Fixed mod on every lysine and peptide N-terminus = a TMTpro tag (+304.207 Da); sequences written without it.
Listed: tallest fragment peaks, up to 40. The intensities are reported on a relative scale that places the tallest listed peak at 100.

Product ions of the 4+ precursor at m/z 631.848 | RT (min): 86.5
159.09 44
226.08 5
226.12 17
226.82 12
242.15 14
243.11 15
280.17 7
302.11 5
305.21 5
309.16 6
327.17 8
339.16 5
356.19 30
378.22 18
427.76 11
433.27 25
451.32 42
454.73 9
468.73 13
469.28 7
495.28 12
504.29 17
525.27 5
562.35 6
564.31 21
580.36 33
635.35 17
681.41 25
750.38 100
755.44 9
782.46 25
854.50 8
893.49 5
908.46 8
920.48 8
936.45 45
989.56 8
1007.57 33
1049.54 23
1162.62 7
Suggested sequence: QMADWLIQNIPQTTEK
Confidence: very high
PTMs: only the fixed ones; Cleavages seen: 12 of 15; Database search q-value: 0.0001; Residues the ladder does not order: Q8-I10, P11-Q12
Peak identities:
- b4, 750.38
- b5, 936.45
- imm. W, 159.09
- y1, 451.32
- y6, 1007.57
- y2, 580.36
- internal IQN, 356.19
- y4, 782.46
- y3, 681.41
- b1, 433.27
- b6, 1049.54
- b2, 564.31
- b3, 635.35
- y6^2+, 504.29
- internal PQ, 226.12
- internal QN, 243.11
- internal IQ, 242.15
- y6-18^2+, 495.28
- internal PQT, 327.17
- a5, 908.46
- y6-18, 989.56
- internal LIQN, 469.28
- b7, 1162.62
- y2-18, 562.35
- internal PQT-18, 309.16
- y5-17, 893.49
- internal DW, 302.11
- intact tag, 305.21

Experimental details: Proteins were subjected to digestion with trypsin. Instrument: Orbitrap Fusion Lumos.